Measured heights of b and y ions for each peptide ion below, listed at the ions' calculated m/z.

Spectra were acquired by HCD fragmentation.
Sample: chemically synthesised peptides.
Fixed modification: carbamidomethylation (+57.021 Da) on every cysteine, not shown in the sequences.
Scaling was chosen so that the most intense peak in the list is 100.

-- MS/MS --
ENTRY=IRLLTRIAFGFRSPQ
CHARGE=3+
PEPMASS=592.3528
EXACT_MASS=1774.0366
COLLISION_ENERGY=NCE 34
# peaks
147.076 = 100 "y1"
244.129 = 40 "y2"
377.258 = 20 "b6²⁺"
691.352 = 30 "y6"
696.891 = 10 "y12²⁺"
753.433 = 60 "y13²⁺"
838.421 = 20 "y7"
909.458 = 10 "y8"

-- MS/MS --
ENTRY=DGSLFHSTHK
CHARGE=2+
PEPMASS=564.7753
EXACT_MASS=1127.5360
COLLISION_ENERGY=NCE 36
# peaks
147.113 = 53 "y1"
173.056 = 39 "b2"
260.088 = 100 "b3"
284.172 = 51 "y2"
305.159 = 18 "y5²⁺"
373.172 = 15 "b4"
378.693 = 24 "y6²⁺"
385.219 = 34 "y3"
435.235 = 14 "y7²⁺"
472.251 = 76 "y4"
478.751 = 15 "y8²⁺"
491.723 = 5 "b9²⁺"
507.262 = 22 "y9²⁺"
520.240 = 6 "b5"
609.310 = 98 "y5"
657.299 = 24 "b6"
744.331 = 10 "b7"
756.379 = 99 "y6"
845.379 = 10 "b8"
869.463 = 18 "y7"
956.495 = 9 "y8"
982.438 = 10 "b9"
1013.516 = 3 "y9"

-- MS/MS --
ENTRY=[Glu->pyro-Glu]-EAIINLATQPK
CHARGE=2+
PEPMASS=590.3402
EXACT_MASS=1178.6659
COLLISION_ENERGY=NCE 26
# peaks
147.113 = 4 "y1"
183.076 = 1 "b2"
244.166 = 44 "y2"
296.160 = 19 "b3"
372.224 = 8 "y3"
386.222 = 2 "y7²⁺"
409.245 = 29 "b4"
442.764 = 14 "y8²⁺"
473.272 = 28 "y4"
499.306 = 3 "y9²⁺"
523.287 = 24 "b5"
544.309 = 85 "y5"
636.372 = 51 "b6"
657.393 = 51 "y6"
707.409 = 5 "b7"
771.436 = 100 "y7"
808.456 = 2 "b8"
884.520 = 18 "y8"

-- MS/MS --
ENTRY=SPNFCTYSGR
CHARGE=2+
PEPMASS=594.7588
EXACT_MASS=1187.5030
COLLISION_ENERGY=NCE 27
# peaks
175.119 = 4 "y1"
185.092 = 24 "b2"
232.140 = 7 "y2"
299.135 = 13 "b3"
319.172 = 14 "y3"
372.161 = 4 "y6²⁺"
445.695 = 8 "y7²⁺"
446.203 = 18 "b4"
482.236 = 21 "y4"
502.716 = 6 "y8²⁺"
551.243 = 82 "y9²⁺"
583.283 = 46 "y5"
606.234 = 4 "b5"
707.282 = 2 "b6"
743.314 = 100 "y6"
890.383 = 79 "y7"
1004.425 = 65 "y8"
1101.478 = 2 "y9"

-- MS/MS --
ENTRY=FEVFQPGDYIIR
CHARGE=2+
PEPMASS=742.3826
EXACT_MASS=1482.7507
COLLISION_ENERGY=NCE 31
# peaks
175.119 = 6 "y1"
277.118 = 54 "b2"
288.203 = 2 "y2"
376.187 = 25 "b3"
417.229 = 3 "y7²⁺"
523.255 = 6 "b4"
564.350 = 9 "y4"
651.314 = 3 "b5"
679.377 = 3 "y5"
736.399 = 4 "y6"
833.452 = 100 "y7"
961.510 = 20 "y8"
1108.579 = 27 "y9"
1207.647 = 9 "y10"

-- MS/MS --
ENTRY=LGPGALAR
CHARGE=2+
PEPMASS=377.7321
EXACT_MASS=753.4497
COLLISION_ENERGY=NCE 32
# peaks
171.113 = 5 "b2"
175.119 = 24 "y1"
246.156 = 5 "y2"
292.679 = 39 "y6²⁺"
321.190 = 1 "y7²⁺"
359.240 = 14 "y3"
396.224 = 2 "b5"
430.277 = 18 "y4"
487.299 = 100 "y5"
584.352 = 18 "y6"
641.373 = 40 "y7"